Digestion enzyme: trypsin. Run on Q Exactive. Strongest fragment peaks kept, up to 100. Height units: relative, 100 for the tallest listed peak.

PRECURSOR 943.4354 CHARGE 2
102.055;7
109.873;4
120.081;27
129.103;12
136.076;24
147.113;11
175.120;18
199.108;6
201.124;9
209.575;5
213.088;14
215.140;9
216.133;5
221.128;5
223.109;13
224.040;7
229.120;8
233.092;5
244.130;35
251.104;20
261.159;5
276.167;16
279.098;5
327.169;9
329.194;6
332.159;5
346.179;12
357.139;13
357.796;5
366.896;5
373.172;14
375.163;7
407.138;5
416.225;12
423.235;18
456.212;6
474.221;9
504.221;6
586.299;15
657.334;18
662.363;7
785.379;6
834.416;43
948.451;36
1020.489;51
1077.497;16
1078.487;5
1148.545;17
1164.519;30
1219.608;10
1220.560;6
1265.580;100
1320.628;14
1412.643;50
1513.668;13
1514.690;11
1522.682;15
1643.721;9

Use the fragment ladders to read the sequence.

For precursor m/z 943.4354 and charge 2+: neutral mass 1884.856 Da.

The y series goes from the C-terminus, and its starting value is water plus a proton (19.018):
y1 175.120: +156.102 = R
y2 276.167: +101.047 = T
y3 423.235: +147.068 = F
y4 586.299: +163.064 = Y
y5 657.334: +71.035 = A
y6 785.379: +128.045 = Q
y7 948.451: +163.072 = Y
y8 1077.497: +129.046 = E
y9 1164.519: +87.022 = S
y10 1265.580: +101.061 = T
y11 1412.643: +147.063 = F
Subtract the last y ion from the whole peptide (MH+): 473.22 = a gap of unknown composition

b ladder from the N-terminus, baseline proton = 1.007:
b ion 244.130: +243.123 = possibly D + K, or R + S
b ion 373.172: +129.042 = E
b ion 474.221: +101.049 = T

That gives {243.123}ETFTSEYQAYFTR; these steps do not settle the rest.

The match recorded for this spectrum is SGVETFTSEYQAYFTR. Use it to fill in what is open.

- SGV: calculated 243.122, observed 243.123
Peptide mass: 1884.853 Da (calculated).

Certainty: confident, 99%
Peak labels: 175.120 -> y1 | 276.167 -> y2 | 423.235 -> y3 | 586.299 -> y4 | 657.334 -> y5 | 785.379 -> y6 | 948.451 -> y7 | 1077.497 -> y8 | 1164.519 -> y9 | 1265.580 -> y10 | 1412.643 -> y11 | 1513.668 -> y12 | 244.130 -> b3 | 373.172 -> b4 | 474.221 -> b5 | 456.212 -> b5-H2O | 216.133 -> a3 | 201.124 -> int(VE-CO) | 229.120 -> int(VE) | 102.055 -> imm. E | 120.081 -> imm. F | 136.076 -> imm. Y